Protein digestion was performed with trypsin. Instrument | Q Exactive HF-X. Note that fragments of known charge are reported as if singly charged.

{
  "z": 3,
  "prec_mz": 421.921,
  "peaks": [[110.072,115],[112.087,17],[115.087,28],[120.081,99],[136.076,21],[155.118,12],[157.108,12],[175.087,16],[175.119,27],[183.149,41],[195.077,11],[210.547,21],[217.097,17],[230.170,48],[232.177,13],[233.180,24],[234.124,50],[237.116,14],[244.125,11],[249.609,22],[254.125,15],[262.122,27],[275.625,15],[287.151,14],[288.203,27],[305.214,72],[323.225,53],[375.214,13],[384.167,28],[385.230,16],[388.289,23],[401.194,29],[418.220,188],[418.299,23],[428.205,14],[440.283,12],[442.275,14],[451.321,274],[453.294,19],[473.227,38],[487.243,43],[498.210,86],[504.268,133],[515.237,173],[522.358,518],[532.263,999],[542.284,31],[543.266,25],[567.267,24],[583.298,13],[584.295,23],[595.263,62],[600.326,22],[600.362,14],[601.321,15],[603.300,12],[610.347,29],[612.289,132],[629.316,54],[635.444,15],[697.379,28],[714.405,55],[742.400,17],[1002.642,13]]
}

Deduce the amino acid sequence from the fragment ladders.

The precursor ion (m/z 421.921, charge 3+) has a neutral mass of 1262.741 Da.

y ions, from the C-terminus, starting at water plus a proton (19.018):
y1 451.321: +432.303 = K(+304.21)
y2 522.358: +71.037 = A
y3 635.444: +113.086 = L/I
y? 1002.642: +367.198 = residues not identified by this step
MH+ exceeds the last y ion by 261.11, corresponding to perhaps F + N (order unknown)

For the b series, read from the N-terminus and start from a proton (1.007):
b2 262.122: +261.115 = perhaps F + N (order unknown)
b3 418.220: +156.098 = R
b4 532.263: +114.043 = N
b5 629.316: +97.053 = P
b6 742.400: +113.084 = L/I
Interval from the last b ion to the full peptide (MH+ less H2O): 503.34 = perhaps A + K(+304.21) (order unknown)

Reading, N- to C-terminus: (261.115 Da)RNPLAK[TMTpro] (unresolved stretches are given as masses). L stands for leucine or isoleucine, which have the same mass.

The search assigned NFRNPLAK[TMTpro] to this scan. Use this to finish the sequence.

- NF: calculated 261.111, observed 261.115
The peptide's calculated mass is 1262.742 Da.

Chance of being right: 0.99
Assignments:
112.087: R-NH3 immonium
120.081: F immonium
234.124: a2
262.122: b2
305.214: intact tag
401.194: b3-NH3
418.220: b3
451.321: y1
504.268: a4
515.237: b4-NH3
522.358: y2
532.263: b4
601.321: a5
612.289: b5-NH3
629.316: b5
635.444: y3
714.405: a6
742.400: b6
1002.642: y6